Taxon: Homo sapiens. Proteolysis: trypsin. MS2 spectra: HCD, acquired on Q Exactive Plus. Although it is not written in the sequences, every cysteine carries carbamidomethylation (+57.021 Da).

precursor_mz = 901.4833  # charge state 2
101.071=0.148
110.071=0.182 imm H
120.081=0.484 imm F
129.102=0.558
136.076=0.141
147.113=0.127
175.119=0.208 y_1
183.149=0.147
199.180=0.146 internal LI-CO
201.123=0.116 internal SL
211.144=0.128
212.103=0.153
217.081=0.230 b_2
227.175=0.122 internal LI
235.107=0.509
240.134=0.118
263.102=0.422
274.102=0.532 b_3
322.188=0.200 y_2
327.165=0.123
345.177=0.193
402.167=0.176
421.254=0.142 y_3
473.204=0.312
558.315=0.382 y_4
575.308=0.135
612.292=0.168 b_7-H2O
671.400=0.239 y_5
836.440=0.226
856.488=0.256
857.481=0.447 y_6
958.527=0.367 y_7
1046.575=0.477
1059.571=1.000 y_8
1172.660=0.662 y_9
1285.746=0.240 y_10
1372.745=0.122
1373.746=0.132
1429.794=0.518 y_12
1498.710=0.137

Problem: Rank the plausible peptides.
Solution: {"TN(deam)GVGSLITTWIHVFR": "98%"}

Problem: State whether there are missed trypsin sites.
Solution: No site was missed.

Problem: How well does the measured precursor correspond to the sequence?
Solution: m/z (calc) = 901.4834; error = -0.1 ppm.

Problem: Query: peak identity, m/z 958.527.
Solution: m/z 958.527: y_7, the last 7 residues (TWIHVFR), charge 1+.